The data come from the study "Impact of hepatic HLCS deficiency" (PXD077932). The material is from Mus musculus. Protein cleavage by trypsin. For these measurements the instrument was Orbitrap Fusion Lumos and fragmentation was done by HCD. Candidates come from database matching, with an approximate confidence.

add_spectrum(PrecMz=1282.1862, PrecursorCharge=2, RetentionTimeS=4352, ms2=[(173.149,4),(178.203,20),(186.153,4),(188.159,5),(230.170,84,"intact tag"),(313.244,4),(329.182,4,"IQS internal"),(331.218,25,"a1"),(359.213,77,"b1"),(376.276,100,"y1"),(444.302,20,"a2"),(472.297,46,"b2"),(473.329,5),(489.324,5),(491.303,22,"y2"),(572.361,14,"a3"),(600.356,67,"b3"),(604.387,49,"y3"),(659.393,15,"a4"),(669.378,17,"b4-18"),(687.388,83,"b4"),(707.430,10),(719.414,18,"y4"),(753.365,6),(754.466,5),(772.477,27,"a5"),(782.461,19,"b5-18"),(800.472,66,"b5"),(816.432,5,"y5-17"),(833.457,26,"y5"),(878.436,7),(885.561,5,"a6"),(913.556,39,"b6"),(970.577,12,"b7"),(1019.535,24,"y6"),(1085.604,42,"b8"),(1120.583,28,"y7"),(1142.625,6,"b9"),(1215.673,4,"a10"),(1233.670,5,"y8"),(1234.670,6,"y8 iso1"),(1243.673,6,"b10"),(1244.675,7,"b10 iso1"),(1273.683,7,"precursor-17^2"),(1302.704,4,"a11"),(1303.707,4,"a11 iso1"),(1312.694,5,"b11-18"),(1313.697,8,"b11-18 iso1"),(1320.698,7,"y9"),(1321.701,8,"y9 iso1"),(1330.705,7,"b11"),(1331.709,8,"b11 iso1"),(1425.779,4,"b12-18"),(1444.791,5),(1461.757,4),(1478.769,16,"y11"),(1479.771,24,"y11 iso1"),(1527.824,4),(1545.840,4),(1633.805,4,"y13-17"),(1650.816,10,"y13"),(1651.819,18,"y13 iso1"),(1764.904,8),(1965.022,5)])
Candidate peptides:
1) (+229.16)-EIQSLLGDGTSITWNDLDK(+229.16) [99%]
Modifications: a TMT 6/10/11-plex tag on the N-terminus and a TMT 6/10/11-plex tag on K19
Calculated mass: 2562.3583 Da
Cleavages seen: 18 of 18
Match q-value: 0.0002
Taxon: Mus musculus
Observed mass: 2562.358 Da
Order not fixed by the main ion series: none